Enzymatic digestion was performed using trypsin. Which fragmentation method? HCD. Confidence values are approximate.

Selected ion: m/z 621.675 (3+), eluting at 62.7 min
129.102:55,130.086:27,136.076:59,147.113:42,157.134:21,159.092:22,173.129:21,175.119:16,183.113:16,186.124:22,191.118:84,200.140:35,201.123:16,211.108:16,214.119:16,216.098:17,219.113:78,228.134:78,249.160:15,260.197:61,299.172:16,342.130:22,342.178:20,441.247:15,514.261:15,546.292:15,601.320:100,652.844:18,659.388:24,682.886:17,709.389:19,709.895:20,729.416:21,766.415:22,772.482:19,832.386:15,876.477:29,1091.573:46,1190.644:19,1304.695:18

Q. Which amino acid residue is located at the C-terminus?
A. Lysine, i.e. K.

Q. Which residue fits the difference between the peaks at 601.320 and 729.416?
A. That is a gap of 128.096, so it matches lysine (K) (residue mass 128.095).

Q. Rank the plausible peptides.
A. FAINLNVSQFKPEDLK
Reliability: firm, 99%
Other candidates: none in contention

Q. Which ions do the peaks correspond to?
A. 129.10 is y1-H2O, 130.09 is y1-NH3, 147.11 is y1, 186.12 is int NV-CO, 191.12 is a2, 200.14 is int IN-CO, 214.12 is int NV, 216.10 is int SQ, 219.11 is b2, 228.13 is int IN, 260.20 is y2, 299.17 is int AIN, 342.13 is int PED, 342.18 is int NLN, 441.25 is int NLNV, 546.29 is y9^2+, 601.32 is y5, 652.84 is y11^2+, 709.39 is y12^2+, 709.90 is y12^2+ M+1, 729.42 is y6, 766.42 is y13^2+, 876.48 is y7, 1091.57 is y9, 1190.64 is y10, 1304.70 is y11

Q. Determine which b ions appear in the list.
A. b2.

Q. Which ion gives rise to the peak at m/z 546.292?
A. m/z 546.292 is due to y9^2+, that is, the last 9 residues (SQFKPEDLK), charge 2+.